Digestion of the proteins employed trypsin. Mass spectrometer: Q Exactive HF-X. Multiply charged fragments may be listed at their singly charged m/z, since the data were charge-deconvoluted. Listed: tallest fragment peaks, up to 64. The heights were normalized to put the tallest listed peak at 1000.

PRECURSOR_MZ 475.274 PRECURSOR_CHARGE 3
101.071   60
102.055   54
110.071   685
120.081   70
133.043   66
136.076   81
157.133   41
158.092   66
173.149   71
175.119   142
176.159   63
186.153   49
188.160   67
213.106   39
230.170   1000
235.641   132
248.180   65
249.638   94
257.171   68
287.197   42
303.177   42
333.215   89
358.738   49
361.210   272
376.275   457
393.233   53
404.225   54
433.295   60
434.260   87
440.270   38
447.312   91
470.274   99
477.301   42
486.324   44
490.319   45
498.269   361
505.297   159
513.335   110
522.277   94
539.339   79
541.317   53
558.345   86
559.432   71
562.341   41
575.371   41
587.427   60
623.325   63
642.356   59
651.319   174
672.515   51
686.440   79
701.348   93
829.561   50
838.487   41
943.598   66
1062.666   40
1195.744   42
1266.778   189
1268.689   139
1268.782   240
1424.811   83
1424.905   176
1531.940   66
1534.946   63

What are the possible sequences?
(tmt)-GFAHGSVYK(tmt) (99%)

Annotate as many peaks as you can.
110.071,H immonium
120.081,F immonium
136.076,Y immonium
230.170,whole tag
376.275,y1
434.260,b2
477.301,a3
505.297,b3
539.339,y2
642.356,b4

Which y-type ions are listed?
y1 and y2.

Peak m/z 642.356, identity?
The ion observed at m/z 642.356 is b4. It represents the first 4 residues (GFAH), charge 1+.

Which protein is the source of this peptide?
DNA-directed RNA polymerase I subunit RPA2 (POLR1B, Q9H9Y6), residues 767 to 775.